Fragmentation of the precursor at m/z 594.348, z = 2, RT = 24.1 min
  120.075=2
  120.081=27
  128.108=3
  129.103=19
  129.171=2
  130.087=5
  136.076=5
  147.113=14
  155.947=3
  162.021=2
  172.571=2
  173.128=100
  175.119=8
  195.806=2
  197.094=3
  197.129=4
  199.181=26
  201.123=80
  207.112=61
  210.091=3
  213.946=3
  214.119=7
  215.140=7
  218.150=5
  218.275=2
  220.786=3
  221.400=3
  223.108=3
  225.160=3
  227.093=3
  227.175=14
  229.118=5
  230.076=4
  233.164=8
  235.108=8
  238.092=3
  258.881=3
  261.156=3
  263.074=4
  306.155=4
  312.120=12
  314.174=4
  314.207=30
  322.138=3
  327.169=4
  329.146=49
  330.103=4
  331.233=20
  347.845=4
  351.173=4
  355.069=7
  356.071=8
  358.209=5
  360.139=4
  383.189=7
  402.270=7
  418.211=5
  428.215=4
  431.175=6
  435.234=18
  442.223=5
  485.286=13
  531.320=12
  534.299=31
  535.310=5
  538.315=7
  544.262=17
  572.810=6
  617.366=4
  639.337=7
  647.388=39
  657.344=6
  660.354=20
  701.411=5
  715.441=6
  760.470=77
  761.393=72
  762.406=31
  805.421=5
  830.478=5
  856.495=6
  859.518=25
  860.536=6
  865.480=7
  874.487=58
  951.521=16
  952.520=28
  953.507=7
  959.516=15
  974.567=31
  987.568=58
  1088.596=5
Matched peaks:
129.103  y_1-H2O
130.087  y_1-NH3
147.113  y_1
173.128  a_2
197.129  int(LT-H2O)
199.181  int(IL-CO)
201.123  b_2
215.140  int(LT)
218.150  y_2
227.175  int(IL)
314.207  b_3
331.233  y_3
360.139  int(TEQ(+0.98))
402.270  y_4
431.175  int(TEQ(+0.98)A)
485.286  y_9-H2O 2+
531.320  y_5
660.354  y_6
761.393  y_7
874.487  y_8
953.507  b_9-NH3
987.568  y_9
Assignment: SILLTEQ(+0.98)ALAK
Match confidence: 0.99
Formula: C53H94N12O18 | Monoisotopic mass: 1186.6809 Da | Explained intensity: 44% | Protein: Extracellular glycoprotein lacritin (LACRT, Q9GZZ8) | Residues: 91-101

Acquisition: The origin of the sample is Homo sapiens. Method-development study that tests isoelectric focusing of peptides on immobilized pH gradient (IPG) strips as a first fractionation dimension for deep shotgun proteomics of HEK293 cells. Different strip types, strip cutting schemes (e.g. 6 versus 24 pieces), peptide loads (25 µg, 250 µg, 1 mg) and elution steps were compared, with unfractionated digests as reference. The sample: run type: fraction series; strain: HEK293; material: cells; fraction: 13. Enzymatic digestion was performed using trypsin. How were the ions fragmented? By HCD.